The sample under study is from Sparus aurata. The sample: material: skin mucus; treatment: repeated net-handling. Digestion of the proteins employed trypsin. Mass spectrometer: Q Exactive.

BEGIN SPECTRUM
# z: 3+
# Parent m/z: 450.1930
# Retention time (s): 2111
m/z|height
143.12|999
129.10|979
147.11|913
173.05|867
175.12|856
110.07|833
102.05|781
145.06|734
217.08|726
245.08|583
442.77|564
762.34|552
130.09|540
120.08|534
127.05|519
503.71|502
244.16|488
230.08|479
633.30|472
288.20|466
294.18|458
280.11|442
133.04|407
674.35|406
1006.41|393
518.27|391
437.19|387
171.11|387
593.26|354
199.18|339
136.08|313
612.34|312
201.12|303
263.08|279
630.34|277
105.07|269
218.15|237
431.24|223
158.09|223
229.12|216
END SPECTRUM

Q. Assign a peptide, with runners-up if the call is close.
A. DGGLDEEDSHFK, very high

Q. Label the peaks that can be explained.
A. 102.05 imm E, 110.07 imm H, 120.08 imm F, 129.10 y1-H2O, 130.09 y1-NH3, 143.12 internal GL-CO, 145.06 a2, 147.11 y1, 171.11 internal GL, 173.05 b2, 201.12 internal LD-CO, 217.08 internal DE-CO, 229.12 internal LD, 230.08 b3, 245.08 internal DE, 294.18 y2, 431.24 y3, 437.19 y7-H2O++, 503.71 y8++, 518.27 y4, 633.30 y5, 762.34 y6, 1006.41 y8